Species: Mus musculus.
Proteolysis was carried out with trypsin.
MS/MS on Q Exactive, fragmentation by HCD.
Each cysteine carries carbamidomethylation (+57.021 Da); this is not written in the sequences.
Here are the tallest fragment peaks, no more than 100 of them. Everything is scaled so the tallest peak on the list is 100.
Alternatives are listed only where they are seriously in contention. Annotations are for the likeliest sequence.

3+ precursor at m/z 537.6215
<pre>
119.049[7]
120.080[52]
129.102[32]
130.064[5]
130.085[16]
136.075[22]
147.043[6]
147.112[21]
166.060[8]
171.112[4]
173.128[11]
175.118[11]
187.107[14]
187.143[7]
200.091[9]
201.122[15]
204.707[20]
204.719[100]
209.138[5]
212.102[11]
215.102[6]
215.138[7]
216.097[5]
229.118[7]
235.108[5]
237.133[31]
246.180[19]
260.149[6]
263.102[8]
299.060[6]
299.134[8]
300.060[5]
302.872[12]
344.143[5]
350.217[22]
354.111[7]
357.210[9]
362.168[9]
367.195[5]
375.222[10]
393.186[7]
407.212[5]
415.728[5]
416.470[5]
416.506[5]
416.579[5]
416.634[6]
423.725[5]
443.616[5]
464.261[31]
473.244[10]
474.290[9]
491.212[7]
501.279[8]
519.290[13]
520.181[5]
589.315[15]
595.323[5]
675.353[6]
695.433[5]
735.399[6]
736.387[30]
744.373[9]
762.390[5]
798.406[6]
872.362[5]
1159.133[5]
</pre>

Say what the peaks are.
y1 +K	147.112
y2 +V	246.180
y3 +Q[+0.9840]	375.222
y4 +V	474.290
y5 +D	589.315
y6 +F	736.387
b2 +VH	237.133
b3 +I	350.217
b4 +N	464.261
b6 +PN	675.353
b7 +S	762.390
y1-18	129.102
y1-17	130.085
y3-18	357.210
b7-18	744.373
a2	209.138
internal PNS	299.134
internal DVQ[+0.9840]	344.143
internal FDV	362.168
internal FDVQ[+0.9840]	491.212
Imm-F	120.080

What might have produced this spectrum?
- VHINPNSLFDVQ[+0.9840]VK: 0.99

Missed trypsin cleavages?
No site was missed.

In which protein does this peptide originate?
Glycogen phosphorylase, muscle form (Pygm, Q9WUB3), residues 556 to 569; number of other genes with the same peptide: 1.

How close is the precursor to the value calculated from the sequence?
That is an error of -2.3 ppm, since the calculated m/z is 537.6227.